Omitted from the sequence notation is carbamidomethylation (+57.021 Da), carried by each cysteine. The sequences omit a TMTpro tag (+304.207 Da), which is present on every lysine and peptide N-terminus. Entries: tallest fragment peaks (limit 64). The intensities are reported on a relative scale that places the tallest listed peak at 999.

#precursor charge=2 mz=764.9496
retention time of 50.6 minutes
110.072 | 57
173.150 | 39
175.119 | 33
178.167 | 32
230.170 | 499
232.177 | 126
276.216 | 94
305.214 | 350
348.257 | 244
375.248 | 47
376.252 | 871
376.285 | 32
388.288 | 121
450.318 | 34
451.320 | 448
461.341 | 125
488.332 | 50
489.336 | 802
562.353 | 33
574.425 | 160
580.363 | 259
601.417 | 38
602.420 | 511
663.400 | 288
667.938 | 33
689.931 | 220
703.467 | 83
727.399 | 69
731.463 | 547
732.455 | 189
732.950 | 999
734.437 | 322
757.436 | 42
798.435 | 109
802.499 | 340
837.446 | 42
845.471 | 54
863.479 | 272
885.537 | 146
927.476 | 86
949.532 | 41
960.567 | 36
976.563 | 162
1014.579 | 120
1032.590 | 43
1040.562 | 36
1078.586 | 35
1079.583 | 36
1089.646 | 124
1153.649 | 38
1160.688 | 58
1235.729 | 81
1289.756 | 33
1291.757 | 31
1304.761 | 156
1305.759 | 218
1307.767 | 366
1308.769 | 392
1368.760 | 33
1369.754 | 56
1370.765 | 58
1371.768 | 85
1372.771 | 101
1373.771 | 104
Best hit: ALIEAM(+15.99)EK
Estimated confidence: very high, 99%
Modifications: oxidation on M6
Chemical formula: C55[13C]14H119N11[15N]4O20S
Bond coverage: 7 of 7
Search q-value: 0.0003
Neutral mass: 1527.885 Da
Order not shown by the fragments: none
Labelled peaks: 305.214 = intact tag; 348.257 = a1+; 376.252 = b1+; 451.320 = y1+; 461.341 = a2+; 489.336 = b2+; 562.353 = y2-H2O+; 574.425 = a3+; 580.363 = y2+; 602.420 = b3+; 663.400 = y3-CH4SO+; 703.467 = a4+; 727.399 = y3+; 731.463 = b4+; 732.950 = p-CH4SO++; 734.437 = y4-CH4SO+; 798.435 = y4+; 802.499 = b5+; 863.479 = y5-CH4SO+; 885.537 = b6-CH4SO+; 927.476 = y5+; 949.532 = b6+; 976.563 = y6-CH4SO+; 1014.579 = b7-CH4SO+; 1040.562 = y6+; 1078.586 = b7+; 1079.583 = b7+ isotope; 1089.646 = y7-CH4SO+; 1153.649 = y7+

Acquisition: Material from Arabidopsis thaliana was analysed. Conditions of this sample: material: seedlings; medium: MS solid medium. Proteolytic enzyme: trypsin. The instrument in this experiment was Q Exactive HF; ions were fragmented by HCD.